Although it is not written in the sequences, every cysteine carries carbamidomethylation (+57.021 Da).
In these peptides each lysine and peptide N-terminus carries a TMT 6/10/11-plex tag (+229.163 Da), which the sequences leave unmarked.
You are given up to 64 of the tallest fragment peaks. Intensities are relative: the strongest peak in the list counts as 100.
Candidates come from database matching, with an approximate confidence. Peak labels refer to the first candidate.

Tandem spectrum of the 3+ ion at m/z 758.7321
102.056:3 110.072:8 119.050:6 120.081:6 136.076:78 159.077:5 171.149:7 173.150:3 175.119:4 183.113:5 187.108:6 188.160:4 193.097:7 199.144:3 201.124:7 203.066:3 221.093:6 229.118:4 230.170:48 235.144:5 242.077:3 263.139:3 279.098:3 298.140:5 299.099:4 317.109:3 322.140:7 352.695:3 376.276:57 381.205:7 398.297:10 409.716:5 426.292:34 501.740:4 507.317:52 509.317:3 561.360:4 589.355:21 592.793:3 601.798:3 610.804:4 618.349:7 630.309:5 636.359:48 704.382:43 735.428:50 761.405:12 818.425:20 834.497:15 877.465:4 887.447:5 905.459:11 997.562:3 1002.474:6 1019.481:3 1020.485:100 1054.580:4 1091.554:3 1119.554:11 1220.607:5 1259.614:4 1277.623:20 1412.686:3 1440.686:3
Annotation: 102.056 -> imm. E, 136.076 -> imm. Y, 159.077 -> int TG, 171.149 -> int VV-CO, 183.113 -> int VT-H2O, 193.097 -> int GY-CO, 199.144 -> int VV, 201.124 -> int VT, 203.066 -> int SD, 221.093 -> int GY, 229.118 -> int VE, 230.170 -> intact tag, 235.144 -> int VY-CO, 263.139 -> int VY, 279.098 -> int YD, 317.109 -> int DGGS, 322.140 -> int TGY, 376.276 -> y1, 398.297 -> a2, 426.292 -> b2, 507.317 -> y2, 561.360 -> a3, 589.355 -> b3, 618.349 -> y3-H2O, 636.359 -> y3, 704.382 -> b4, 735.428 -> y4, 761.405 -> b5, 818.425 -> b6, 834.497 -> y5, 877.465 -> a7, 887.447 -> b7-H2O, 905.459 -> b7, 997.562 -> y6, 1002.474 -> b8-H2O, 1020.485 -> b8, 1054.580 -> y7, 1091.554 -> a9, 1119.554 -> b9, 1220.607 -> b10, 1259.614 -> b11-H2O, 1277.623 -> b11, 1412.686 -> a12, 1440.686 -> b12
Call: PVYDGGSDVTGYVVEMK
Probability correct: 99%
Other candidates: none close
Modifications: only the fixed ones
Chemical formula: C96[13C]8H162N20[15N]2O32S
Calculated monoisotopic mass: 2273.1655 Da
Intensity explained: 89%
Protein: Titin (Ttn, A2ASS6)
Position in protein: 28979-28995
Neutral mass: 2273.174 Da
Residues the ladder does not order: P1-V2

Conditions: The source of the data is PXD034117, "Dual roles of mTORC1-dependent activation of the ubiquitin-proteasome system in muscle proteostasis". The sample comes from Mus musculus. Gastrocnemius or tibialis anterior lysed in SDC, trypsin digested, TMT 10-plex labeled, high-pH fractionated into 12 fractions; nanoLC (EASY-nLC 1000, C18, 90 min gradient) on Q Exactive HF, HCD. Sample details: material: skeletal muscle. The sample was digested using trypsin. Spectra were acquired on Q Exactive HF.